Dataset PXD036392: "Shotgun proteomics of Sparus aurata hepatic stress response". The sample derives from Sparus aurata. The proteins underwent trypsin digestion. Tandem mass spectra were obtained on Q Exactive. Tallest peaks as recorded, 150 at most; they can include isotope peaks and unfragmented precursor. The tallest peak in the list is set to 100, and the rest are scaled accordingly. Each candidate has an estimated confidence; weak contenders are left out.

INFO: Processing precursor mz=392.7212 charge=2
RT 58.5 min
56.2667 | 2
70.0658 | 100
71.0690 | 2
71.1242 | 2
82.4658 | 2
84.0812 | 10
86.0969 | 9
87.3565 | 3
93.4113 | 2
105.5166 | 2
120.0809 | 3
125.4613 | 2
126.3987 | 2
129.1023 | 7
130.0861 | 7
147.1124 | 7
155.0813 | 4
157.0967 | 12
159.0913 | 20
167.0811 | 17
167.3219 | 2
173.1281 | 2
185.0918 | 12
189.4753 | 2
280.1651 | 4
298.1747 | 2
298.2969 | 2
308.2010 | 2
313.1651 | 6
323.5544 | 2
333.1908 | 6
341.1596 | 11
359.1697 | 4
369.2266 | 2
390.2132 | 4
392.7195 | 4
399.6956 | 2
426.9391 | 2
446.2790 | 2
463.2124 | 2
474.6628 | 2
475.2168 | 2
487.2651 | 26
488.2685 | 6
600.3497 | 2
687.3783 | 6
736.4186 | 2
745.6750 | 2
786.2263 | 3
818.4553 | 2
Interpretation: PSLPGWK
Chance of being right: 99%
Other possibilities: none
Mods: none; Formula: C38H57N9O9; Theoretical neutral mass: 783.4279 Da; Share of listed intensity explained: 82%; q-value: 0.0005; Observed mass: 783.428 Da
Ions assigned:
  147.1124 y1 +K
  333.1908 y2 +W
  390.2132 y3 +G
  487.2651 y4 +P
  600.3497 y5 +L
  687.3783 y6 +S
  185.0918 b2 +PS
  298.1747 b3 +L
  129.1023 y1-H2O
  130.0861 y1-NH3
  167.0811 b2-H2O
  280.1651 b3-H2O
  157.0967 a2
  392.7195 precursor 2+
  155.0813 int. PG
  341.1596 int. PGW
  70.0658 P immonium
  84.0812 K-NH3 immonium
  86.0969 L/I immonium
  159.0913 W immonium
  71.0690 P immonium 13C
  488.2685 y4 13C